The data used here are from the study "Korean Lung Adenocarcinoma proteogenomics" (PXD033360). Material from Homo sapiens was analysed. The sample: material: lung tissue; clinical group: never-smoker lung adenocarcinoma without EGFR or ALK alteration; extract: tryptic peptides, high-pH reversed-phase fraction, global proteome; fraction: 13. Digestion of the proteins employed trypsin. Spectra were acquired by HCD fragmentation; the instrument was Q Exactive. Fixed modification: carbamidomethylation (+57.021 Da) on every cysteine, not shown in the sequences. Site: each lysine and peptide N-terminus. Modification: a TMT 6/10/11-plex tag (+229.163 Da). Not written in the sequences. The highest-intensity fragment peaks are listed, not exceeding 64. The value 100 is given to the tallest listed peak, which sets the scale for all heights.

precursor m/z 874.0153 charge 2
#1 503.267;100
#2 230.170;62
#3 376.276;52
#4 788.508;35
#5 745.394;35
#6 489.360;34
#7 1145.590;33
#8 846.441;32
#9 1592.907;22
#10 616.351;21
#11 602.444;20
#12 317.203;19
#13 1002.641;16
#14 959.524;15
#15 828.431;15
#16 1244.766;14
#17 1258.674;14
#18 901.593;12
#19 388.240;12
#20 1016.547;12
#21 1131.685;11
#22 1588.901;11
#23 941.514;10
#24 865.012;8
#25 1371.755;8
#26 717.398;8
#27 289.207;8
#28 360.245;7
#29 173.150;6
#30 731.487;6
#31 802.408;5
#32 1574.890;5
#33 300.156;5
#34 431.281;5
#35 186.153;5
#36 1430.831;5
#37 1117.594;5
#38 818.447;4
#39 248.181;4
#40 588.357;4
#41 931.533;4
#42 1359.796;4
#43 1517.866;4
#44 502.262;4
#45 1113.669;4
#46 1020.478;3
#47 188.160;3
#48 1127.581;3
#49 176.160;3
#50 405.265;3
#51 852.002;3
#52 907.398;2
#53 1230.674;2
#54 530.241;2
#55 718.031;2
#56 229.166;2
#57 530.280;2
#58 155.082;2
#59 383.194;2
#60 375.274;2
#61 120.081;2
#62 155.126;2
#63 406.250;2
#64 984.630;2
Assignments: y1 = 376.28, y2 = 489.36, y3 = 602.44, y4 = 731.49, y5 = 788.51, y6 = 901.59, y7 = 1002.64, y8 = 1131.69, y9 = 1244.77, y10 = 1359.80, y11 = 1430.83, b1 = 317.20, b2 = 388.24, b3 = 503.27, b4 = 616.35, b5 = 745.39, b6 = 846.44, b7 = 959.52, b8 = 1016.55, b9 = 1145.59, b10 = 1258.67, b11 = 1371.76, y7-H2O = 984.63, y8-H2O = 1113.67, b6-H2O = 828.43, b7-H2O = 941.51, b9-H2O = 1127.58, a1 = 289.21, a2 = 360.25, a4 = 588.36, a5 = 717.40, a6 = 818.45, a7 = 931.53, a9 = 1117.59, a10 = 1230.67, prec-H2O^2 = 865.01, ADI internal = 300.16, tag ion = 230.17
Call: SADIETIGEILK
Match probability: 0.99
Modifications: only the fixed ones
Molecular formula: C72[13C]8H137N15[15N]2O25
Theoretical neutral mass: 1746.0181 Da
Explained intensity: 86%
Bond coverage: 11 of 11
Protein match: Heterogeneous nuclear ribonucleoprotein K (HNRNPK, P61978)
Species: Homo sapiens
Measured neutral mass: 1746.016 Da
Order not shown by the fragments: none